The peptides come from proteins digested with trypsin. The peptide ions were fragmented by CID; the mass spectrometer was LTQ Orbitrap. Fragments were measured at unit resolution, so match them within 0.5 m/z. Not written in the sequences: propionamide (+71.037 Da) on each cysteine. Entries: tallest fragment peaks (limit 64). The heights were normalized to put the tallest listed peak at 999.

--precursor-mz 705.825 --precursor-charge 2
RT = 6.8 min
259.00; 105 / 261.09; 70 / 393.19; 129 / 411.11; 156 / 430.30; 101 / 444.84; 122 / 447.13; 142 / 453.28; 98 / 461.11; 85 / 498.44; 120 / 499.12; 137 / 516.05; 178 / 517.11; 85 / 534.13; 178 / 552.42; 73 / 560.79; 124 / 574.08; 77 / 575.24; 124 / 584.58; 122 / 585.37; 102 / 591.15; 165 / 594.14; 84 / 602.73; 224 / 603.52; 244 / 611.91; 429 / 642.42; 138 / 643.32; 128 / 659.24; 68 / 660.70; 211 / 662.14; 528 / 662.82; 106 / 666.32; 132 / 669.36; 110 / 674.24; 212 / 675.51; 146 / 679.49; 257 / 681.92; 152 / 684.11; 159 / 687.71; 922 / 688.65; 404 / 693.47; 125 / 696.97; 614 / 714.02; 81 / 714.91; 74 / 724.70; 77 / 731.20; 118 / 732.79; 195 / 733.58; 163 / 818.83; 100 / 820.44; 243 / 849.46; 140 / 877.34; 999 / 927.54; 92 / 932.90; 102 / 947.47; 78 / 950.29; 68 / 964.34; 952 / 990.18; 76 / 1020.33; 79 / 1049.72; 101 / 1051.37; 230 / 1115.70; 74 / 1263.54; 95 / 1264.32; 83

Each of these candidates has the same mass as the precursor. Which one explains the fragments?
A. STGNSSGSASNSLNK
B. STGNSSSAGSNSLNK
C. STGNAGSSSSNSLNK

STGNSSGSASNSLNK, listed as A.

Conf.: 99%
Ion assignments:
- 261.09: y2 +NK
- 461.11: y4 +SL
- 575.24: y5 +N
- 820.44: y8 +SAS
- 877.34: y9 +G
- 964.34: y10 +S
- 1051.37: y11 +S
- 611.91: y13^2 +GN
- 447.13: b5
- 534.13: b6 +S
- 591.15: b7 +G
- 950.29: b11
- 947.47: y10-NH3
- 516.05: b6-H2O
- 574.08: b7-NH3
- 731.20: b9-H2O
- 1020.33: b12-NH3
- 662.14: y6 or y14^2
- 696.97: prec-H2O^2